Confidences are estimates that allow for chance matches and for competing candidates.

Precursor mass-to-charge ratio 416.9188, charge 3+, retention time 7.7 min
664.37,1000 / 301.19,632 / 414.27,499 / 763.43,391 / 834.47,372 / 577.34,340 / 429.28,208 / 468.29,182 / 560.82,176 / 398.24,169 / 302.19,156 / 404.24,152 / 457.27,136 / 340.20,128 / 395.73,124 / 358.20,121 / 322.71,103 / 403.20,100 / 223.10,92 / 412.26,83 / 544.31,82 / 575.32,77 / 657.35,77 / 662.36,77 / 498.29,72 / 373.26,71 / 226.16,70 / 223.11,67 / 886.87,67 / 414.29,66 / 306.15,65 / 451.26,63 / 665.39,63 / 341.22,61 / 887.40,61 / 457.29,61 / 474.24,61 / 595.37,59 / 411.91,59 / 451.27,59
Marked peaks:
301.19	y3
414.27	y4
577.34	y5
664.37	y6
763.43	y7
834.47	y8
560.82	y11++
226.16	y2-H2O
398.24	b4-NH3
468.29	b5-H2O
Putative peptide: KTGKAVSYLGPK
Probability: 90%
Alternative assignments: none close
Chemical formula: C57H97N15O16
Monoisotopic mass: 1247.7238 Da
Precursor error: +8.6 ppm
Matched intensity: 59%
Cleavages seen: 7 of 11
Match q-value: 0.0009
Source protein: Copper transport protein ATOX1 (Atox1, O08997)
Position in protein: 57-68
Species: Mus musculus
Measured neutral mass: 1247.735 Da

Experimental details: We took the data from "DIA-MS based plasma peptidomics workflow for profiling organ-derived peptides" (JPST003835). The analysed material came from Mus musculus. Recorded for this sample: material: kidney; extract: endogenous peptide extract. The peptides went into the measurement without being digested by a protease. The mass spectrometer was timsTOF HT.